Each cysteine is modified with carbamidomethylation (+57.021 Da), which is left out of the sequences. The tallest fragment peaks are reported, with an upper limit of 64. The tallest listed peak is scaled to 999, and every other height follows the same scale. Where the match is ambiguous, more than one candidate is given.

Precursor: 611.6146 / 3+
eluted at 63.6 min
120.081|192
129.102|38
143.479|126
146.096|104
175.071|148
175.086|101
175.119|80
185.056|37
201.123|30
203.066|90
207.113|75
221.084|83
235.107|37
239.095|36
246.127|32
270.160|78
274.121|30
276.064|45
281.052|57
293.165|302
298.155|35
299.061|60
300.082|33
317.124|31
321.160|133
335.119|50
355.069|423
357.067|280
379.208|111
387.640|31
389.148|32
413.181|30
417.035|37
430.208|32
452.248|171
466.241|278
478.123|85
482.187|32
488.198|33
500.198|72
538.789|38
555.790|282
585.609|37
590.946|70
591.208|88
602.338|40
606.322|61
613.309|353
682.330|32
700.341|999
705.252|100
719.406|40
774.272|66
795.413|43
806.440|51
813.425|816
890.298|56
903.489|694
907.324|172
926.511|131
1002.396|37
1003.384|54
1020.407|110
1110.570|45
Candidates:
* DSDCLNW[Oxidation]LLSFSGFR (prob. 0.90)
Modified residues: oxidation on W7; Calculated mass: 1831.8199 Da; Precursor error: +1.1 ppm; Intensity explained: 58%; From protein: Condensin complex subunit dpy-26 (dpy-26, G5EGE9); Location: 885-899; Residues whose order the peaks leave open: D1-S2, D3-C4, G13-F14
Labelled peaks: {"700.34": "y(6)", "813.43": "y(7)", "613.31": "y(5)", "555.79": "y(9)-H2O++", "466.24": "y(4)", "120.08": "imm(F)", "907.32": "b(7)", "175.07": "a(2)", "926.51": "y(8)", "379.21": "y(3)", "1020.41": "b(8)", "705.25": "b(6)", "203.07": "b(2)", "591.21": "b(5)", "478.12": "b(4)", "175.12": "y(1)", "207.11": "int(SF-CO)", "890.30": "b(7)-NH3", "1003.38": "b(8)-NH3", "276.06": "int(DC)", "1110.57": "y(9)-H2O", "795.41": "y(7)-H2O", "1002.40": "b(8)-H2O", "185.06": "b(2)-H2O", "235.11": "int(SF)", "298.16": "y(5)-H2O++", "300.08": "b(3)-H2O", "682.33": "y(6)-H2O", "246.13": "int(CL-CO)", "430.21": "int(LNW[Oxidation])", "389.15": "int(DCL)", "317.12": "int(NW[Oxidation])", "201.12": "int(LS)", "274.12": "int(CL)"}

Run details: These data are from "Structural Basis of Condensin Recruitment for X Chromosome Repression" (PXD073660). Taxonomy: Caenorhabditis elegans. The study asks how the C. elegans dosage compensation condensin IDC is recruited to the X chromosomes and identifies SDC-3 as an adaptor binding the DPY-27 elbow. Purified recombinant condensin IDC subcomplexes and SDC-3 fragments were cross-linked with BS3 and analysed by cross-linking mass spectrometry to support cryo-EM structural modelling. Recombinant proteins cross-linked with 0.5 mM BS3, cross-linked bands excised from SDS-PAGE, in-gel trypsin digest; Vanquish Neo with 50 cm µPAC Neo column, 60 min gradient; Orbitrap Ascend DDA, stepped HCD. Experimental condition: treatment: BS3 cross-linking; dose: 0.5 mM BS3; extract: in-gel trypsin digest of cross-linked bands. The digesting enzyme was trypsin. The experiment used Orbitrap Ascend as its mass spectrometer.